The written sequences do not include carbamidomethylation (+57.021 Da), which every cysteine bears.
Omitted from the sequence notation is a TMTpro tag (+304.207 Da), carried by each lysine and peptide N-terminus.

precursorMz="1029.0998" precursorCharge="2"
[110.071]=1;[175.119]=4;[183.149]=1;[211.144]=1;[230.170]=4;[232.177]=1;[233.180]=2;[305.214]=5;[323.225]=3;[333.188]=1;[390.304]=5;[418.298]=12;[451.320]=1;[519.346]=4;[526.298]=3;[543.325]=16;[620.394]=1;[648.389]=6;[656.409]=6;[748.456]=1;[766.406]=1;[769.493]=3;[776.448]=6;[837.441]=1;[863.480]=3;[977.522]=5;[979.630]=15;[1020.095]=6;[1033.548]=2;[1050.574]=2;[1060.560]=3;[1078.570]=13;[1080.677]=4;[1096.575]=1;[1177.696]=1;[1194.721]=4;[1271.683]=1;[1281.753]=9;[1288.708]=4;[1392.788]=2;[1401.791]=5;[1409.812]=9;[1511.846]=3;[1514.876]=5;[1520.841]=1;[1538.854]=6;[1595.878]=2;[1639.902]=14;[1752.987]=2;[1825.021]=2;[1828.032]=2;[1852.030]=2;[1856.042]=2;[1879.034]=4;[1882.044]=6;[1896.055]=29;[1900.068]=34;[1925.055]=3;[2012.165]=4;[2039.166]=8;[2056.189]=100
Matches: {"LTEQSNTPLLLPLSAR": "99%"}
Modified residues: only the fixed ones | Chemical formula: C85[13C]7H158N22[15N]2O28 | Matched intensity: 46% | Bonds covered: 12 of 15 | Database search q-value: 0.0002 | Source protein: Mitogen-activated protein kinase kinase kinase 20 (Map3k20, A0A8I5Y262) | Position in protein: 322-337 | Taxon: Rattus norvegicus | Observed mass: 2056.185 Da | Stretches of unproven order: P8-L9, P12-L13, S14-A15
Peak assignments:
m/z 175.119: y(1) +R
m/z 333.188: y(3) +SA
m/z 543.325: y(5) +PL
m/z 656.409: y(6) +L
m/z 769.493: y(7) +L
m/z 979.630: y(9) +PL
m/z 1080.677: y(10) +T
m/z 1194.721: y(11) +N
m/z 1281.753: y(12) +S
m/z 1409.812: y(13) +Q
m/z 1538.854: y(14) +E
m/z 1639.902: y(15) +T
m/z 418.298: b(1) +L
m/z 519.346: b(2) +T
m/z 648.389: b(3) +E
m/z 776.448: b(4) +Q
m/z 863.480: b(5) +S
m/z 977.522: b(6) +N
m/z 1078.570: b(7) +T
m/z 1288.708: b(9) +PL
m/z 1401.791: b(10) +L
m/z 1514.876: b(11) +L
m/z 526.298: y(5)-NH3
m/z 1177.696: y(11)-NH3
m/z 1392.788: y(13)-NH3
m/z 1520.841: y(14)-H2O
m/z 1060.560: b(7)-H2O
m/z 1271.683: b(9)-NH3
m/z 390.304: a(1)
m/z 620.394: a(3)
m/z 748.456: a(4)
m/z 1050.574: a(7)
m/z 1020.095: precursor-H2O^2
m/z 183.149: int PL-CO
m/z 211.144: int PL
m/z 305.214: whole tag

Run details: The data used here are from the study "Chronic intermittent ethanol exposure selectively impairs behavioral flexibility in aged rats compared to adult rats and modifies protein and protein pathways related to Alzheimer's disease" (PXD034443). The sample was prepared from Rattus norvegicus. Recorded for this sample: material: hippocampus; time: aged (70 weeks old at start); tmt mix: ethanol gavage and water gavage rats; fraction: 12. Protease used: trypsin. Analysis was carried out on Q Exactive HF.